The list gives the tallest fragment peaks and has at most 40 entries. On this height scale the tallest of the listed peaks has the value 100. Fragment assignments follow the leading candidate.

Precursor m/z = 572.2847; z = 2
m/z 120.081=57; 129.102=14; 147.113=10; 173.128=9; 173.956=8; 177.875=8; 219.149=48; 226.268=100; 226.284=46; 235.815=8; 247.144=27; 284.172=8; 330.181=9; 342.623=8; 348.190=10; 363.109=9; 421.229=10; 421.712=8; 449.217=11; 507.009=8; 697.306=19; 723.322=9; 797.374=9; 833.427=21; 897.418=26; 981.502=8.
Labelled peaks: 147.113 -> y(1), 284.172 -> y(2), 421.229 -> y(3), 697.306 -> y(5), 897.418 -> y(7), 449.217 -> y(7)^2, 247.144 -> b(2), 348.190 -> b(3), 129.102 -> y(1)-H2O, 833.427 -> y(7)-CH4SO, 330.181 -> b(3)-H2O, 219.149 -> a(2), 120.081 -> Imm-F
Best match: VFTVEM[+15.9949]HHK - 99%
Molecular formula: C51H78N14O14S; Theoretical neutral mass: 1142.5543 Da; Precursor error: +0.5 ppm; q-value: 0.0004; Neutral mass: 1142.555 Da

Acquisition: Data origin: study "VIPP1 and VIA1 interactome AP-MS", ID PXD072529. Species in the dataset: Synechocystis sp. PCC 6803 and Chlamydomonas reinhardtii. The sample: extract: co-immunoprecipitation eluate, in-gel trypsin digest. The proteins were cleaved with trypsin. Fragmentation used: HCD.